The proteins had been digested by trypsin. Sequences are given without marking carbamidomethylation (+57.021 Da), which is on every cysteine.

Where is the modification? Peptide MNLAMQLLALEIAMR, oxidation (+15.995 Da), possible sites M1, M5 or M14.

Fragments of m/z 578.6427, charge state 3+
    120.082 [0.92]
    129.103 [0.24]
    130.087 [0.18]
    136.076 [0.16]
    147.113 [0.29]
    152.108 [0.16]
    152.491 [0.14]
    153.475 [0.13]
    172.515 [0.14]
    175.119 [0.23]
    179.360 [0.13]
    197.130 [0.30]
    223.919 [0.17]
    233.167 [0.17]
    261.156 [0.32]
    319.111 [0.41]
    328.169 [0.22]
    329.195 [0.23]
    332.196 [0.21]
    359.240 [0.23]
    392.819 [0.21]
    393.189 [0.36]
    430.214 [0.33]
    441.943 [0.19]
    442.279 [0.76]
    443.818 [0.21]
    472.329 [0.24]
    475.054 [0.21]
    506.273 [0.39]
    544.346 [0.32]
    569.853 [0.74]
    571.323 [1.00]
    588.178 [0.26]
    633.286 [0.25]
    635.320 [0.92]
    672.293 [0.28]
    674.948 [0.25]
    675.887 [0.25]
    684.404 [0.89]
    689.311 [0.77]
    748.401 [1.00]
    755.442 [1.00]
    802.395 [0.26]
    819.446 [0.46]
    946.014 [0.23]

The answer is M14, corresponding to MNLAMQLLALEIAM(+15.99)R. Ion(s) y_5 at 635.320, b_6 at 689.311 and y_6 at 748.401: match for M14, no match for M5. The fragment evidence, y_5 at 635.320, b_6 at 689.311 and y_6 at 748.401, agrees with M14 but not with M1.

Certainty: 99%
Identified fragments: 571.32 = y_5-CH4SO, 755.44 = y_7-CH4SO, 748.40 = y_6, 635.32 = y_5, 684.40 = y_6-CH4SO, 689.31 = b_6, 442.28 = y_4-CH4SO, 819.45 = y_7, 506.27 = y_4, 393.19 = y_3, 430.21 = b_4, 672.29 = b_6-NH3, 802.40 = b_7, 175.12 = y_1, 329.20 = y_3-CH4SO